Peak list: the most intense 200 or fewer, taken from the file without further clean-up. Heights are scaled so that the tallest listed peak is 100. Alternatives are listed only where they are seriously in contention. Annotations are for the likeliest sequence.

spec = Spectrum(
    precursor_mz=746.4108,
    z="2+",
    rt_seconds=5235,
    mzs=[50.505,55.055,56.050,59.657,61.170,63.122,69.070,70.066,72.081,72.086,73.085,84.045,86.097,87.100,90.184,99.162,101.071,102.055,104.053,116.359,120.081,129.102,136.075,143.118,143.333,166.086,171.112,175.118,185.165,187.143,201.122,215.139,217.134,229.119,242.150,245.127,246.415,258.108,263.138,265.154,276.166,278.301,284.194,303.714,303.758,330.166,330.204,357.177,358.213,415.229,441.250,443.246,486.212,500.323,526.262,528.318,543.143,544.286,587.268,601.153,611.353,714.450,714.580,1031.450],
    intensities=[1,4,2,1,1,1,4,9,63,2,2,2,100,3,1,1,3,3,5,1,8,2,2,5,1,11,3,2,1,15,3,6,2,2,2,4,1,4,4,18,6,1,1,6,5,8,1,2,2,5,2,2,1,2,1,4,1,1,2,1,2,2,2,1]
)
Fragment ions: 166.09 = y1 +F | 265.15 = y2 +V | 215.14 = b2 +TI | 330.17 = b3 +D | 443.25 = b4 +I | 187.14 = a2 | 143.12 = int LG-CO | 171.11 = int LG | 201.12 = int ID-CO | 217.13 = int PF-CO | 229.12 = int ID | 242.15 = int IQ | 245.13 = int PF | 258.11 = int QE | 284.19 = int LGI | 357.18 = int DIQ | 358.21 = int PFL | 528.32 = int PFLGI | 70.07 = Imm-P | 72.08 = Imm-V | 84.05 = Imm-E-H2O | 86.10 = Imm-L/I | 101.07 = Imm-Q | 102.06 = Imm-E | 120.08 = Imm-F | 73.09 = Imm-V 13C | 87.10 = Imm-L/I 13C
Interpretation: TIDIQEPFLGIVF - outside chance
Measured neutral mass: 1490.807 Da

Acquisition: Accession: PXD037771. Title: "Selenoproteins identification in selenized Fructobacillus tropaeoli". organism=Fructobacillus tropaeoli. Sample conditions: strain: CRL 2034; material: cell-free extract; medium: MRSf; time: 24 h growth; extract: size-exclusion chromatography selenium peak fraction, trypsin digest. Protein cleavage by trypsin. Acquired on Q Exactive HF with HCD.